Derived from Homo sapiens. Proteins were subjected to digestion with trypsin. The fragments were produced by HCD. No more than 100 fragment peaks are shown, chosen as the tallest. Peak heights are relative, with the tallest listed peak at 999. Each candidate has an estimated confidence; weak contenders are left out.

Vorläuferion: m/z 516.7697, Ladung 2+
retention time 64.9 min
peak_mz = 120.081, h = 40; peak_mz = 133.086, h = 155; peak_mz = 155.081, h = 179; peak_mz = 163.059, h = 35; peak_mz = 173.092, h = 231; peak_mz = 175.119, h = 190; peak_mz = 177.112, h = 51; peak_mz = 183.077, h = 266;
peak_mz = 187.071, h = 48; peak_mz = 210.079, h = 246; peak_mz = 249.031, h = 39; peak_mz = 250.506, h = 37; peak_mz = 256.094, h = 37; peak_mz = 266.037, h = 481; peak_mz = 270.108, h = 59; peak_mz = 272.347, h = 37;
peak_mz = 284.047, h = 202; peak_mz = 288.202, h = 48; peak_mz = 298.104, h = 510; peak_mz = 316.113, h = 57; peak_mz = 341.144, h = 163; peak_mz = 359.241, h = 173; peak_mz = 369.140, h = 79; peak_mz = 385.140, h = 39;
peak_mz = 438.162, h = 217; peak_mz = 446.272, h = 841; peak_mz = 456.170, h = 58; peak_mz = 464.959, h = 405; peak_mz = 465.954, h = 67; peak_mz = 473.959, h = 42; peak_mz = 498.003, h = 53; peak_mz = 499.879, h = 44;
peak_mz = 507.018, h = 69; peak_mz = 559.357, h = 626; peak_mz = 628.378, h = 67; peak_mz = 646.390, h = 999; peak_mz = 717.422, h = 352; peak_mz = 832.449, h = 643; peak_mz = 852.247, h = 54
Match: EADASLSALR
Posterior probability: 99%
Other candidates: none close
Modified residues: none
Chemical formula: C42H73N13O17
Mass error: +0.1 ppm
Backbone bonds with an ion: 8 of 9
Stretches of unproven order: E1-A2
Assigned peaks:
646.390  y6
446.272  y4
832.449  y8
559.357  y5
298.104  b3-H2O
717.422  y7
183.077  b2-H2O
173.092  a2
175.119  y1
359.241  y3
369.140  b4-H2O
628.378  y6-H2O
456.170  b5-H2O
316.113  b3
187.071  AD internal
288.202  y2